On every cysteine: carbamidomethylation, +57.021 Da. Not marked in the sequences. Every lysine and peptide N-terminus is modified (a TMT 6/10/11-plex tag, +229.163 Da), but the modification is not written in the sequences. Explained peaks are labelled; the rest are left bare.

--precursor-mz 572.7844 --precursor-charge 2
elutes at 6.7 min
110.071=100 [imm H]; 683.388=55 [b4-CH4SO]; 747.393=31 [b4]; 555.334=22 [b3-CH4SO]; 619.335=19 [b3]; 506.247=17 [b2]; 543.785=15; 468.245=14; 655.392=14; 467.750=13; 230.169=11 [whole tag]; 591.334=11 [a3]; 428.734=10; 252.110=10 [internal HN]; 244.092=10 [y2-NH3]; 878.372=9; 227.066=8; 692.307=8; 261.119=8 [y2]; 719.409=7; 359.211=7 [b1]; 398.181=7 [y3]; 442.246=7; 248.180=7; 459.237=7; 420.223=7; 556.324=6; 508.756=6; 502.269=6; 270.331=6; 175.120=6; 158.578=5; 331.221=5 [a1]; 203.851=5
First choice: EM(ox)LQHNQ (confidence 98%)
PTMs: oxidation on M2
Molecular formula: C44[13C]4H78N13[15N]O16S
Monoisotopic mass: 1143.5545 Da
Error: -0.3 ppm
Explained intensity: 65%
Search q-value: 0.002
Species: Homo sapiens
Specificity: one end was not made by the enzyme

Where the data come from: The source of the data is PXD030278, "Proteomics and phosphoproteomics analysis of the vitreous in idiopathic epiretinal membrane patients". The sample was sourced from Homo sapiens. The digest was prepared with trypsin. MS instrument: Orbitrap Exploris 480 | fragmentation: HCD.